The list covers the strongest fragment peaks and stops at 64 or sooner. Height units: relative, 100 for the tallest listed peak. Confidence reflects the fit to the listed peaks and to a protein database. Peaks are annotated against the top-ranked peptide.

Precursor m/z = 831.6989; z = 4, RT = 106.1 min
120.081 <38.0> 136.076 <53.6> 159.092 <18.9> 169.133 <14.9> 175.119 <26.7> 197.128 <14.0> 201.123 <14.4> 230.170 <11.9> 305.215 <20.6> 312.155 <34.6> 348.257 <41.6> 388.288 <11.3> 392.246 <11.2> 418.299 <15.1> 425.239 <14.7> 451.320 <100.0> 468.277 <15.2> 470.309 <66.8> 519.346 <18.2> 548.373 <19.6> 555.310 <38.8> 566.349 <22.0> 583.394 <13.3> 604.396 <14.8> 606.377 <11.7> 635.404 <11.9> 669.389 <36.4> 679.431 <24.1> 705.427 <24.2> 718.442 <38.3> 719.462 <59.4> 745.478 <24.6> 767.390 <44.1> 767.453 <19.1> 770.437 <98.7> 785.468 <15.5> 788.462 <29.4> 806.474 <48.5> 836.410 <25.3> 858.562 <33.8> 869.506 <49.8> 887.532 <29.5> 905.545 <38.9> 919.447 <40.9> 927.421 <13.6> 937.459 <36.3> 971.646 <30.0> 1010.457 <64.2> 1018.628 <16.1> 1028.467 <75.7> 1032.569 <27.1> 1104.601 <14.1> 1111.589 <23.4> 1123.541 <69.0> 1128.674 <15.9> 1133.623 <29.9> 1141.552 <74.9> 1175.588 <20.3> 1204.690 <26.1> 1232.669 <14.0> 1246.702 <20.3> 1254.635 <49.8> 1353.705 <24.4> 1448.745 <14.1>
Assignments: 451.320 -> y(1) | 669.389 -> y(2) | 770.437 -> y(3) | 869.506 -> y(4) | 1032.569 -> y(5) | 1133.623 -> y(6) | 1246.702 -> y(7) | 468.277 -> b(1) | 555.310 -> b(2) | 767.390 -> b(4) | 927.421 -> b(5) | 1028.467 -> b(6) | 1141.552 -> b(7) | 1254.635 -> b(8) | 1353.705 -> b(9) | 1010.457 -> b(6)-H2O | 1123.541 -> b(7)-H2O | 169.133 -> int PV-CO | 197.128 -> int PV | 201.123 -> int VT | 312.155 -> int PVD | 425.239 -> int PVDI | 136.076 -> imm Y | 159.092 -> imm W | 305.215 -> whole tag
Assignment: [+304.2071]-YSPDC[+57.0215]TIIVVSNPVDILTYVTW[+31.9898]K[+304.2071]
How sure: fairly confident
Calculated mass: 3322.7656 Da; Matched intensity: 51%; Cleavages seen: 15 of 22; Neutral mass: 3322.766 Da; Residues the ladder does not order: P3-D4, V10-I16

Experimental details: The sample comes from Rattus norvegicus. The sample: material: hippocampus; time: aged (70 weeks old at start); tmt mix: ethanol gavage and water gavage rats; fraction: 19. Proteins were subjected to digestion with trypsin. Acquisition was done on Q Exactive HF.